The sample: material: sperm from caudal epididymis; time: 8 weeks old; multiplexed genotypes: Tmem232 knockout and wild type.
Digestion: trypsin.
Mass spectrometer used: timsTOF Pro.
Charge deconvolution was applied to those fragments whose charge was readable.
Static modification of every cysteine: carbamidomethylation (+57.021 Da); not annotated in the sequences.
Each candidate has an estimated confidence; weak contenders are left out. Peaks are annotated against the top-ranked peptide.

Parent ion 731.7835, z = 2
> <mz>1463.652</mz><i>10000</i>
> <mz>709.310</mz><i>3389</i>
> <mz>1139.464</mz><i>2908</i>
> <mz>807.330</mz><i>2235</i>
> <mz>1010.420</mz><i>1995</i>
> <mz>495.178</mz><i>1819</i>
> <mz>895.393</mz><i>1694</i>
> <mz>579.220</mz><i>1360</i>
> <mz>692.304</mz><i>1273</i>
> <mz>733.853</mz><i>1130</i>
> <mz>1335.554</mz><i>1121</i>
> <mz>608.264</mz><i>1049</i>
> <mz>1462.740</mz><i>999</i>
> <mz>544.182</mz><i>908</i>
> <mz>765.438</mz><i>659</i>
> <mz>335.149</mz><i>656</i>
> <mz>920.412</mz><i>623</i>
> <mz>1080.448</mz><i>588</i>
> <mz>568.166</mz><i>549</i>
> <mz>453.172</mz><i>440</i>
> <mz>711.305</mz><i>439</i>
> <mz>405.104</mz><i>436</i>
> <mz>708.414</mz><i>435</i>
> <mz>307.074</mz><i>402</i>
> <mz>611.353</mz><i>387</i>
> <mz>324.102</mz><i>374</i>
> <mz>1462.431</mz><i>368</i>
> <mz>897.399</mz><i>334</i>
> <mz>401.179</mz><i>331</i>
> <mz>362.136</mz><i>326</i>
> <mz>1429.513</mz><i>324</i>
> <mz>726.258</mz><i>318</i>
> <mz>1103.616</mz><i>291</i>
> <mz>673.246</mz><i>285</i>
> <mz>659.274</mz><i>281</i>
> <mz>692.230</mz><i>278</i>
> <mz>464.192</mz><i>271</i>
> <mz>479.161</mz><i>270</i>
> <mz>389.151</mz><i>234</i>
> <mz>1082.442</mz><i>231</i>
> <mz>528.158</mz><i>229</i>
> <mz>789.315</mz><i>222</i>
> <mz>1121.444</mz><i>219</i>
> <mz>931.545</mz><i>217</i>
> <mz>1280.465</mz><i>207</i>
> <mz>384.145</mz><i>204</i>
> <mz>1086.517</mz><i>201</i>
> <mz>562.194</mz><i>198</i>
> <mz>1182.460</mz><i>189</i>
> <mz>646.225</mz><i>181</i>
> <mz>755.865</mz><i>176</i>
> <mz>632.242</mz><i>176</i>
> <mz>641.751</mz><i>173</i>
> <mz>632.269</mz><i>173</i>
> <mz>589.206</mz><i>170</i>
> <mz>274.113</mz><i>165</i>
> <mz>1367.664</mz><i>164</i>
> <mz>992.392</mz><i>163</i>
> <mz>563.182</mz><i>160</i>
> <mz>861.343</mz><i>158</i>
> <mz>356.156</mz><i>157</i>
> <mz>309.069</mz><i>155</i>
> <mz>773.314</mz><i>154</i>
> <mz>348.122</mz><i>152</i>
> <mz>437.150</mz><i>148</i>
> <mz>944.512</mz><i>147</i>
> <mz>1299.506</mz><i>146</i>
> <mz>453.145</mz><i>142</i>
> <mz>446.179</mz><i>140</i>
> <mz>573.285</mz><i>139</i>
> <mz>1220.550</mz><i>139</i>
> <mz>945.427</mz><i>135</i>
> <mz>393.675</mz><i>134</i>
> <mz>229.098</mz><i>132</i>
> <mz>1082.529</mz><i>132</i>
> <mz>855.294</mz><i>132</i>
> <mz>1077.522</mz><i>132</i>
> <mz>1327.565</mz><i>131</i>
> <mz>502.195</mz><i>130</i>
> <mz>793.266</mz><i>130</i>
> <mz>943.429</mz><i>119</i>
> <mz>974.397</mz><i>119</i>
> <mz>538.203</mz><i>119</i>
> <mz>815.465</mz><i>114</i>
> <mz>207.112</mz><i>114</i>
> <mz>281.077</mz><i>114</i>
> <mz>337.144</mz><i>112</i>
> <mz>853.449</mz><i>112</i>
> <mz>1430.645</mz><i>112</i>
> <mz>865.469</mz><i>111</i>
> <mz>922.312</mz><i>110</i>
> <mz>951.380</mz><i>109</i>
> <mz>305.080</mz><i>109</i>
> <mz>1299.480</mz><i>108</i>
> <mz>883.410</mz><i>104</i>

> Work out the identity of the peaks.
335.149 is y2 +CR; 495.178 is y3 +C; 608.264 is y4 +I; 709.310 is y5 +T; 895.393 is y6 +W; 1010.420 is y7 +D; 1139.464 is y8 +E; 1299.480 is y9 +C; 324.102 is b2 +YC; 453.145 is b3 +E; 568.166 is b4 +D; 855.294 is b6 +WT; 992.392 is y7-H2O; 1121.444 is y8-H2O; 405.104 is int CED

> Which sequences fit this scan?
* YCEDWTICCR [0.99]

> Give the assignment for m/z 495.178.
The m/z 495.178 peak is y3, meaning the last 3 residues (CCR), charge 1+.

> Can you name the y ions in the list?
y2, y3, y4, y5, y6, y7, y8 and y9.

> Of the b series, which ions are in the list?
b2, b3, b4 and b6.

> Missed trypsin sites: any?
Missed cleavages: none.